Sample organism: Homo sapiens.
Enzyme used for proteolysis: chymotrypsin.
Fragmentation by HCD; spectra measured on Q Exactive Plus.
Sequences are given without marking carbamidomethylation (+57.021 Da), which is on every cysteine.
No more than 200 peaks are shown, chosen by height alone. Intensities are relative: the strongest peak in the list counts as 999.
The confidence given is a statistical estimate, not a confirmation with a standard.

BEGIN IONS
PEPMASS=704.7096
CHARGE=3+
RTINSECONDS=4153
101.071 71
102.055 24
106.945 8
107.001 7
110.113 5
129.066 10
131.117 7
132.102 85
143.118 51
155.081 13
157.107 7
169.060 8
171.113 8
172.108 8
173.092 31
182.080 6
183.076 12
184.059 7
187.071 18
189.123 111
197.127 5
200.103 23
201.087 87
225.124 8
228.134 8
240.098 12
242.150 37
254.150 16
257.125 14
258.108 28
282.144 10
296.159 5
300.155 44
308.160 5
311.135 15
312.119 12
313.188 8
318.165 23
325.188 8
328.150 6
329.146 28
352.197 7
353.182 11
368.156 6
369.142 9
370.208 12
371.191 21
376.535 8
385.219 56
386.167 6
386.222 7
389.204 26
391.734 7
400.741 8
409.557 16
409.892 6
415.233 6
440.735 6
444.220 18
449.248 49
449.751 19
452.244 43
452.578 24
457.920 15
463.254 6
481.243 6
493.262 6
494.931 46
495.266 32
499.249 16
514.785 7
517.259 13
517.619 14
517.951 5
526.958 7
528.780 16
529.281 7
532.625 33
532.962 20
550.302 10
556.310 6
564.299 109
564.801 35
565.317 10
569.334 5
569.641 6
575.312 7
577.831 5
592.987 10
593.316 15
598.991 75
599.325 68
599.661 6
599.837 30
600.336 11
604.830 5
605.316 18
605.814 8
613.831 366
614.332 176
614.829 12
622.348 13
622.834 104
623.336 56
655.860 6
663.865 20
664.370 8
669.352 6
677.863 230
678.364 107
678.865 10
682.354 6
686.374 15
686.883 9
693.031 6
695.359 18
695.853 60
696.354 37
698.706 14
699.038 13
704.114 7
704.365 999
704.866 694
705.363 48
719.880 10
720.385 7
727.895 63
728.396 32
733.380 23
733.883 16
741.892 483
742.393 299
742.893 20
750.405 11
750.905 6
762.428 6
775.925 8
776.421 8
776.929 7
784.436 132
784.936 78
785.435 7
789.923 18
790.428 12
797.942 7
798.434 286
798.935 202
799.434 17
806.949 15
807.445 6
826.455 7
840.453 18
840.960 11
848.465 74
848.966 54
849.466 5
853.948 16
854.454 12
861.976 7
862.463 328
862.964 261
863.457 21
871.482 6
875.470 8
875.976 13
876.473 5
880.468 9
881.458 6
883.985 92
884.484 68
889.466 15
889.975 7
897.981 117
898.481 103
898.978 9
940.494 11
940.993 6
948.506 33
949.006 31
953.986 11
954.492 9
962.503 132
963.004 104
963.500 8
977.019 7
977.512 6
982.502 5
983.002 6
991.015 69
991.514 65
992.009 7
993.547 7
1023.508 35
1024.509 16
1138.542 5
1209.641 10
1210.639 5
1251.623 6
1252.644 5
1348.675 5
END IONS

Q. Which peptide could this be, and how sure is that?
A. TARDVTRGQAAVQQLQAEGL - 98%

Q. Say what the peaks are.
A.
101.071  imm(Q)
102.055  imm(E)
132.102  y1+
155.081  b2-H2O+
169.060  int(EG-H2O)
171.113  y2-H2O+
172.108  int(QA-CO)
173.092  b2+
183.076  int(AE-H2O)
187.071  int(EG)
189.123  y2+
200.103  int(QA)
201.087  int(AE)
228.134  int(VQ)
240.098  int(AEG-H2O)
242.150  int(QL)
257.125  int(QQ)
258.108  int(AEG)
300.155  y3-H2O+
311.135  int(QAE-H2O)
313.188  int(LQA)
318.165  y3+
329.146  int(QAE)
370.208  int(QQL)
371.191  y4-H2O+
386.167  int(QAEG)
389.204  y4+
444.220  b4+
493.262  b9++
499.249  y5-H2O+
517.259  y5+
528.780  b10++
529.281  b10++ M+1
564.299  b11++
564.801  b11++ M+1
604.830  b12-H2O++
605.316  b12-NH3++
605.814  b12-NH3++ M+1
613.831  b12++
614.332  b12++ M+1
614.829  b12++ M+2
669.352  b13-NH3++
677.863  b13++
678.364  b13++ M+1
678.865  b13++ M+2
698.706  p-H2O+++
699.038  p-H2O+++ M+1
733.380  b14-NH3++
733.883  b14-NH3++ M+1
741.892  b14++
742.393  b14++ M+1
742.893  b14++ M+2
776.421  y15-H2O++
776.929  y15-H2O++ M+1
789.923  b15-NH3++
790.428  b15-NH3++ M+1
798.434  b15++
798.935  b15++ M+1
799.434  b15++ M+2
853.948  b16-NH3++
854.454  b16-NH3++ M+1
862.463  b16++
862.964  b16++ M+1
889.466  b17-NH3++
897.981  b17++
898.481  b17++ M+1
898.978  b17++ M+2
953.986  b18-NH3++
954.492  b18-NH3++ M+1
962.503  b18++
963.004  b18++ M+1
963.500  b18++ M+2
982.502  b19-NH3++
983.002  b19-NH3++ M+1
991.015  b19++
991.514  b19++ M+1
992.009  b19++ M+2
1209.641  b12-NH3+
1210.639  b12-NH3+ M+1
Probably mixed in: RLDLAGRDLTDY, 2+, precursor 704.37. Ions: y1+ 182.080, b3+ 385.219, y9+ 1023.508, y10+ 1138.542, y11+ 1251.623